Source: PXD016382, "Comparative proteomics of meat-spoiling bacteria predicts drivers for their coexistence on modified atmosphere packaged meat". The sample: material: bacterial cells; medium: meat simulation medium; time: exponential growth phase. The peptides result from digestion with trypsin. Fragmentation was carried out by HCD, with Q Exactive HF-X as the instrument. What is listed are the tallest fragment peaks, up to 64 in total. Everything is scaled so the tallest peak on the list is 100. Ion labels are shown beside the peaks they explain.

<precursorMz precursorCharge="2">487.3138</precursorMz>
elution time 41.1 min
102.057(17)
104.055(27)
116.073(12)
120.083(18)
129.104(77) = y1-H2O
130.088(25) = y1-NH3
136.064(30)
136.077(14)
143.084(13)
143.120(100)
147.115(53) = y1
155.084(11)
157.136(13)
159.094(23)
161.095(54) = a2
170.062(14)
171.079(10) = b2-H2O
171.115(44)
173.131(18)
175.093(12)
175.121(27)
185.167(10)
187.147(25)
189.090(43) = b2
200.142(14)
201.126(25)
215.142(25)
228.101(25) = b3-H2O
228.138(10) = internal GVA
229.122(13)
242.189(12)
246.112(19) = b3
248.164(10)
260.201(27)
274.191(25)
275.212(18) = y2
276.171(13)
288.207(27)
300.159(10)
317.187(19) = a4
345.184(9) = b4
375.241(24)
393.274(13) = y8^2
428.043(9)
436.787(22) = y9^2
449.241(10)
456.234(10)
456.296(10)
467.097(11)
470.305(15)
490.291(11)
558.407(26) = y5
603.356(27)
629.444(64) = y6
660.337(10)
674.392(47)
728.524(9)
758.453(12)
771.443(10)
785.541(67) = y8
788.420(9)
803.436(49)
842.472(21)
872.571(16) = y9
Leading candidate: TSGVAGLLKK
Confidence in the match: 99%
Formula: C43H80N12O13; Theoretical neutral mass: 972.5968 Da; Error: +16.7 ppm; Explained intensity: 38%; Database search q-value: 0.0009; Termini: one end was not made by the enzyme